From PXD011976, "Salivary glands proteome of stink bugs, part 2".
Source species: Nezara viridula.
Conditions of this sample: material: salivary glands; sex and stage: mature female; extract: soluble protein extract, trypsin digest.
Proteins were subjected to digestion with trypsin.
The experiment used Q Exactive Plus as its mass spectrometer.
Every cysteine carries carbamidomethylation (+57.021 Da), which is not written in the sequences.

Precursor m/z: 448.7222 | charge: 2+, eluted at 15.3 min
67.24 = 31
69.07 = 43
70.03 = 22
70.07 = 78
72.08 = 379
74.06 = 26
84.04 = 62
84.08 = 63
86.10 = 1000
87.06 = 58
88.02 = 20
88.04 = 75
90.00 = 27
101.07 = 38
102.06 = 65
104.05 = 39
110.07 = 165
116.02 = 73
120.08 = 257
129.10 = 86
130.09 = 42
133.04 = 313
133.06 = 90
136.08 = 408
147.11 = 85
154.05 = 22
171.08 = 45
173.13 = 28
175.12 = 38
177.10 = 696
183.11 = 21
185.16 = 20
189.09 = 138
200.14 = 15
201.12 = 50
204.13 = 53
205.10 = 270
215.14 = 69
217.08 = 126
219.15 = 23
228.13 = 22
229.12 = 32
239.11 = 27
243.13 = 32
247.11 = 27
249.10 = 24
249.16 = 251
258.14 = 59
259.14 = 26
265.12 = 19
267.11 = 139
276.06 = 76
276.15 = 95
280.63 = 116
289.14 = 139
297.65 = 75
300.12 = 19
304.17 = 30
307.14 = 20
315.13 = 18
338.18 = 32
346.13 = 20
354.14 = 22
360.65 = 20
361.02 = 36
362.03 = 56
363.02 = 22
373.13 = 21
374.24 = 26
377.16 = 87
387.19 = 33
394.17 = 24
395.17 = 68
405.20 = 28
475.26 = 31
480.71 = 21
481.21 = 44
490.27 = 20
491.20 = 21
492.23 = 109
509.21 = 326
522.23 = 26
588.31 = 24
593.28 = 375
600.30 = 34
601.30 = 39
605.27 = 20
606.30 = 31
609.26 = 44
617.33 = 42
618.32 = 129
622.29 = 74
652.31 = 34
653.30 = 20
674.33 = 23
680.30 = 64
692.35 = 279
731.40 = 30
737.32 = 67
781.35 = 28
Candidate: GFVTSEEK - 0.99
Modified residues: none
Elemental formula: C39H61N9O15
Error: +1.3 ppm
Bonds covered: 6 of 7
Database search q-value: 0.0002
From protein: Glycerol-3-phosphate dehydrogenase [NAD(+)] (NEZAVI_LOCUS13055, A0A9P0HMN7)
Position in protein: 124-131
Stretches of unproven order: G1-F2
What each peak is: [(72.08, "imm. V"), (74.06, "imm. T"), (84.04, "imm. E-H2O"), (84.08, "imm. K-NH3"), (102.06, "imm. E"), (120.08, "imm. F"), (129.10, "y1-H2O"), (130.09, "y1-NH3"), (147.11, "y1"), (177.10, "a2"), (205.10, "b2"), (258.14, "y2-H2O"), (276.15, "y2"), (304.17, "b3"), (346.13, "int(SEE)"), (387.19, "y3-H2O"), (405.20, "y3"), (492.23, "y4"), (593.28, "y5"), (674.33, "y6-H2O"), (692.35, "y6")]